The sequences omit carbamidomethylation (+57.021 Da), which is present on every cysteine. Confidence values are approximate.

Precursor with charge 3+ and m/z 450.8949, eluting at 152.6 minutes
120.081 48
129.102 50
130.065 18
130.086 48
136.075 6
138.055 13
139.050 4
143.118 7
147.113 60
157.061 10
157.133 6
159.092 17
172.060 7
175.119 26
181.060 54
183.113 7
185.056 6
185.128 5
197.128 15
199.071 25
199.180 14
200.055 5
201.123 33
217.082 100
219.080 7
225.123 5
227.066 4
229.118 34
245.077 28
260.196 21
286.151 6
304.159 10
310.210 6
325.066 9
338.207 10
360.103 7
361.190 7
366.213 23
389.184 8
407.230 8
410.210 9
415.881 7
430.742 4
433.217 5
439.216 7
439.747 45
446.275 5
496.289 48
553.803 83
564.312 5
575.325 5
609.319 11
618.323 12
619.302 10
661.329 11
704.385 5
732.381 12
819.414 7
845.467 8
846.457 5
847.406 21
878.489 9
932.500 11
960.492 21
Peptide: DEDLFREWLK (99%)
Modified residues: none
Molecular formula: C62H91N15O19
Bonds covered: 8 of 9
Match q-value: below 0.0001
From protein: Barrier-to-autointegration factor (BANF1, O75531)
Protein positions: 55-64
Taxon: Homo sapiens
Stretches of unproven order: R6-E7
Peak annotations: [(120.081, "Imm-F"), (129.102, "y1-H2O"), (130.086, "y1-NH3"), (147.113, "y1"), (159.092, "Imm-W"), (201.123, "int DL-CO"), (217.082, "a2"), (227.066, "b2-H2O"), (229.118, "int DL"), (245.077, "b2"), (260.196, "y2"), (286.151, "int RE"), (360.103, "b3"), (366.213, "y5(2+)"), (430.742, "y6-H2O(2+)"), (433.217, "int FRE"), (439.747, "y6(2+)"), (446.275, "y3"), (496.289, "y7(2+)"), (553.803, "y8(2+)"), (609.319, "y9-H2O(2+)"), (618.323, "y9(2+)"), (619.302, "int FREW"), (878.489, "y6")]

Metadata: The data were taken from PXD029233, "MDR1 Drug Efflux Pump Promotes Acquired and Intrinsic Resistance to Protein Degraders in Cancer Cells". Origin (species): Homo sapiens. Recorded for this sample: strain: SUM159; material: cancer cells; resistance: MZ1-resistant; extract: total proteome. Peptides were generated by digestion with trypsin. The technique used to fragment the peptides was HCD.